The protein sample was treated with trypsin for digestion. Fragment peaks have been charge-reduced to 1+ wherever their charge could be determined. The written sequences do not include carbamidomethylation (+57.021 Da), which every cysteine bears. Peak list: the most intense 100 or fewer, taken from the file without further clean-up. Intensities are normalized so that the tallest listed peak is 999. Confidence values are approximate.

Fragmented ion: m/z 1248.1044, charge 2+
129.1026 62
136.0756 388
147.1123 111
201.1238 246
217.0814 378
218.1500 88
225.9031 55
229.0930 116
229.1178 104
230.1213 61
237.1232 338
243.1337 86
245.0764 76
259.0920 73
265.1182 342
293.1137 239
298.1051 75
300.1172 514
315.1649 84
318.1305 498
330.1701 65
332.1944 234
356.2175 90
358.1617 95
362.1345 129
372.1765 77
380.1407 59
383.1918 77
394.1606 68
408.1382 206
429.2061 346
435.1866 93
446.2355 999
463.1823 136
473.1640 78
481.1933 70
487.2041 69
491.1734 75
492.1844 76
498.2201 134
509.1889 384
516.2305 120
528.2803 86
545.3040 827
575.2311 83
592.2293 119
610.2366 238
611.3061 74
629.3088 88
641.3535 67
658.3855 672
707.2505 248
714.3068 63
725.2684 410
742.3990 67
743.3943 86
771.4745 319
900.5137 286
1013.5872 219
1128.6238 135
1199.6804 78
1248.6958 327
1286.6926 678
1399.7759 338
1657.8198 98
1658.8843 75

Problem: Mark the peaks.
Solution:
y1-H2O 129.10
immonium Y 136.08
y1 147.11
y2-NH3 201.12
b2 217.08
y2 218.15
int NN 229.09
int DI 229.12
int TY-CO 237.12
int IE 243.13
int ED 245.08
int EE 259.09
int TY 265.12
int YE 293.11
b3-H2O 300.12
y3-NH3 315.16
b3 318.13
y3 332.19
int IEL 356.22
int EDI 358.16
int IEE 372.18
int TYE 394.16
int YED 408.14
y4-NH3 429.21
y4 446.24
b4-H2O 463.18
b4 481.19
int EDIE 487.20
int DTYE 509.19
y5-NH3 528.28
y5 545.30
b5-H2O 592.23
b5 610.24
y6-NH3 641.35
y6 658.39
b6-H2O 707.25
b6 725.27
y7 771.47
y8 900.51
y9 1013.59
y10 1128.62
y12 1286.69
y13 1399.78

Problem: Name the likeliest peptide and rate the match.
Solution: TDTYEDIEELSADIELLVNNAK
Posterior probability: 0.99
Alternatives: none